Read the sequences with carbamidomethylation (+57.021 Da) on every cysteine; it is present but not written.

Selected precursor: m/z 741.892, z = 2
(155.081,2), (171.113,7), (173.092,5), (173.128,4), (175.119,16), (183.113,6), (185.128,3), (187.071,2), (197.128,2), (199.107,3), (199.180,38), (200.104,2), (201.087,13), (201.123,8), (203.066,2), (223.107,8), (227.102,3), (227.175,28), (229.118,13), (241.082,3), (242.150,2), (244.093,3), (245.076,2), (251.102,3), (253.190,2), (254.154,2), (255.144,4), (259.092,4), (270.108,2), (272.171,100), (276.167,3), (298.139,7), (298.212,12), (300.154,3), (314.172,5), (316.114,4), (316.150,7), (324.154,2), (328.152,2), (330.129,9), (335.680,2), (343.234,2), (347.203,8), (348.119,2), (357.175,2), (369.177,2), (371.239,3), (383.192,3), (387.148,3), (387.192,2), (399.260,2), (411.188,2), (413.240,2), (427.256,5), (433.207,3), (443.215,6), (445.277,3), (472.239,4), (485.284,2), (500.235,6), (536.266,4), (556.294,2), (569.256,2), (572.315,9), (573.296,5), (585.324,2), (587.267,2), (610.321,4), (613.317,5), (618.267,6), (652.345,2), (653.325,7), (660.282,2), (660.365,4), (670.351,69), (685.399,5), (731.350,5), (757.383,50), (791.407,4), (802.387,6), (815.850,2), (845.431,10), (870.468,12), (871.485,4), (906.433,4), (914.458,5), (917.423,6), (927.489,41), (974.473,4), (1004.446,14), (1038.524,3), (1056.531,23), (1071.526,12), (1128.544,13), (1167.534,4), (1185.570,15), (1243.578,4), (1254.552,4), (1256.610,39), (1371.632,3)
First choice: IIAEEGLSPPEATR
How sure: confident
Could also be: none
Modifications: none
Chemical formula: C64H107N17O23
Calculated mass: 1481.7726 Da
From protein: Efflux pump membrane transporter (SPO1397, Q5LTL7)
Residues: 421-434
Species: Ruegeria pomeroyi
Observed mass: 1481.769 Da
Order not shown by the fragments: P10-E11
Fragment assignments: [(155.081, "int(AT-H2O)"), (171.113, "int(GL)"), (173.092, "int(AT)"), (173.128, "int(LS-CO)"), (175.119, "y1"), (183.113, "int(LS-H2O)"), (185.128, "int(IA)"), (187.071, "int(EG)"), (199.107, "int(PE-CO)"), (199.180, "a2"), (201.087, "int(AE)"), (201.123, "int(LS)"), (227.102, "int(PE)"), (227.175, "b2"), (241.082, "int(EE-H2O)"), (259.092, "int(EE)"), (276.167, "y2"), (298.139, "int(PEA)"), (298.212, "b3"), (300.154, "int(EGL)"), (314.172, "int(IAE)"), (316.114, "int(EEG)"), (324.154, "int(PPE)"), (330.129, "int(AEE)"), (347.203, "y3"), (387.148, "int(AEEG)"), (399.260, "a4"), (411.188, "int(SPPE)"), (427.256, "b4"), (443.215, "int(IAEE)"), (556.294, "b5"), (573.296, "y5"), (585.324, "a6"), (613.317, "b6"), (652.345, "y6-H2O"), (653.325, "y6-NH3"), (670.351, "y6"), (757.383, "y7"), (870.468, "y8"), (927.489, "y9"), (1038.524, "y10-H2O"), (1056.531, "y10"), (1185.570, "y11"), (1256.610, "y12")]
Another precursor seems to contribute: LDSYSDALCADPR (2+), giving b2 229.118, y2 272.171, b3 316.150, y5 618.267, y6 731.350, y7 802.387, y9 1004.446

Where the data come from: Species in the dataset: Alteromonas macleodii and Ruegeria pomeroyi DSS-3. Conditions of this sample: strain: DSS-3; material: cells; medium: acetate. Proteolysis: trypsin. The data come from Orbitrap Fusion.